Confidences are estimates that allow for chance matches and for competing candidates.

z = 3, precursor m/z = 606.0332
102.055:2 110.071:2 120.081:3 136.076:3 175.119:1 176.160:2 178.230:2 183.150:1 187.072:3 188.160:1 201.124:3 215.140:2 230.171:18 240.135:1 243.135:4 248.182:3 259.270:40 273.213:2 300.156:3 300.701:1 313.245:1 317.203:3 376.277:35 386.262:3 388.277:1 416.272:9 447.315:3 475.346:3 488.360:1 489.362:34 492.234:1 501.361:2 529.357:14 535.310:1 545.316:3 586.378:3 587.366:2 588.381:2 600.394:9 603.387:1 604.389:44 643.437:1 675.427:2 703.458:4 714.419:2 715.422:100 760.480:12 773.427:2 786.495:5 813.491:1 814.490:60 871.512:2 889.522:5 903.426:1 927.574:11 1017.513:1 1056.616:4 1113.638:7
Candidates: {"[TMT6plex]-SVIADVLEGVN[Deamidated]LK[TMT6plex]": 0.99}
Modified residues: a TMT 6/10/11-plex tag on the N-terminus, deamidation on N11 and a TMT 6/10/11-plex tag on K13
Theoretical neutral mass: 1815.0759 Da
Precursor mass error: +1.0 ppm
Share of listed intensity explained: 80%
Backbone bonds with an ion: 12 of 12
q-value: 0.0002
Measured neutral mass: 1815.078 Da
Explained peaks:
immonium E 102.055
int. AD 187.072
int. LE-CO 215.140
tag ion 230.171
int. LE 243.135
int. IAD 300.156
b1 317.203
y1 376.277
a2 388.277
b2 416.272
y2 489.362
a3 501.361
b3 529.357
y3-H2O 586.378
y3-NH3 587.366
b4 600.394
y3 604.389
y4 703.458
b5 715.422
y5 760.480
a6 786.495
b6 814.490
y6-H2O 871.512
y6 889.522
b7 927.574
b8 1056.616
b9 1113.638

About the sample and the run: Origin (species): Bacillus subtilis PY79. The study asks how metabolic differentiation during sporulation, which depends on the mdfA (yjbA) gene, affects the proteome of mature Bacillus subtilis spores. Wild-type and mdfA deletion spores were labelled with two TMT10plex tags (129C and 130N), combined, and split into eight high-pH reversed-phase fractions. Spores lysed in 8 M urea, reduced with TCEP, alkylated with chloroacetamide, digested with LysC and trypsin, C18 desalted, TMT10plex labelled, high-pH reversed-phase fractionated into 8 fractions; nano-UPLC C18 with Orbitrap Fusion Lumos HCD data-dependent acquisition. Experimental condition: strain: PY79; material: mature spores; extract: high pH reversed-phase peptide fraction; fraction: 4. Cleavage enzyme: trypsin.